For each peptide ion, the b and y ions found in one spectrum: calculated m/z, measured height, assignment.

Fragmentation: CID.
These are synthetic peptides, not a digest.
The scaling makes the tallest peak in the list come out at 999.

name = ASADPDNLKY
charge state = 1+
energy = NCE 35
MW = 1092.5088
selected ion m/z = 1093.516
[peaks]
423.26[50] [y3];
442.19[10] [b5];
537.30[90] [y4];
652.33[30] [y5];
671.26[40] [b7];
749.38[999] [y6];
784.35[260] [b8];
864.41[30] [y7];
912.44[60] [b9];
935.45[20] [y8]
$$$$

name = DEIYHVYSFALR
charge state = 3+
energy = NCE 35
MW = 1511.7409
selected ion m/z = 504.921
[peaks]
175.12[30] [y1];
245.08[400] [b2];
253.66[40] [y4^2];
288.20[50] [y2];
297.17[30] [y5^2];
329.65[30] [b5^2];
358.16[100] [b3];
359.24[140] [y3];
379.18[30] [b6^2];
428.24[20] [y7^2];
460.71[60] [b7^2];
496.77[120] [y8^2];
577.76[20] [b9^2];
578.30[639] [y9^2];
593.34[240] [y5];
613.28[20] [b10^2];
634.84[999] [y10^2];
658.28[20] [b5];
699.36[20] [y11^2];
756.40[60] [y6];
757.35[70] [b6];
855.47[30] [y7];
920.41[20] [b7];
1007.45[10] [b8]
$$$$

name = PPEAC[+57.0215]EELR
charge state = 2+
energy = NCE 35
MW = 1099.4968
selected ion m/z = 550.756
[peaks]
175.12[30] [y1];
195.11[20] [b2];
288.20[430] [y2];
324.16[40] [b3];
395.19[20] [b4];
417.25[60] [y3];
502.23[999] [y8^2];
684.27[40] [b6];
706.32[70] [y5];
777.36[190] [y6];
813.31[340] [b7];
906.40[130] [y7];
926.39[40] [b8];
1003.45[240] [y8]
$$$$

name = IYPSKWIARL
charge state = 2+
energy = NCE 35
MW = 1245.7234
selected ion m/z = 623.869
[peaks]
277.15[40] [b2];
359.24[20] [y3];
393.75[30] [y6^2];
437.27[10] [y7^2];
472.32[40] [y4];
485.80[999] [y8^2];
558.32[50] [b9^2];
567.33[150] [y9^2];
658.40[110] [y5];
786.50[20] [y6];
873.53[20] [y7];
970.58[200] [y8]
$$$$

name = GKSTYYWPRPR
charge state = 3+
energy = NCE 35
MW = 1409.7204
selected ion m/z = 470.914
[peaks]
186.12[100] [b2];
187.61[10] [b4^2];
273.16[10] [b3];
356.21[10] [y5^2];
437.74[20] [y6^2];
443.71[20] [b7^2];
519.27[80] [y7^2];
525.33[20] [y4];
570.29[310] [b9^2];
613.31[999] [y9^2];
618.81[10] [b10^2]
$$$$

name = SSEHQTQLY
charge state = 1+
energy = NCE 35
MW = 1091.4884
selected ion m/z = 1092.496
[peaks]
441.17[40] [b4];
569.23[230] [b5];
652.33[90] [y5];
670.28[150] [b6];
789.39[100] [y6];
798.34[390] [b7];
911.42[999] [b8];
918.43[20] [y7]
$$$$

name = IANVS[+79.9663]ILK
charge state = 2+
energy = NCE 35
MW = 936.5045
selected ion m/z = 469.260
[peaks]
147.11[90] [y1];
185.13[400] [b2];
260.20[80] [y2];
299.17[110] [b3];
320.18[30] [y5^2];
373.28[60] [y3];
377.20[90] [y6^2];
398.24[110] [b4];
412.72[100] [y7^2];
540.28[180] [y4];
565.24[40] [b5];
639.35[190] [y5];
678.32[50] [b6];
753.39[999] [y6];
791.41[80] [b7];
824.43[280] [y7]
$$$$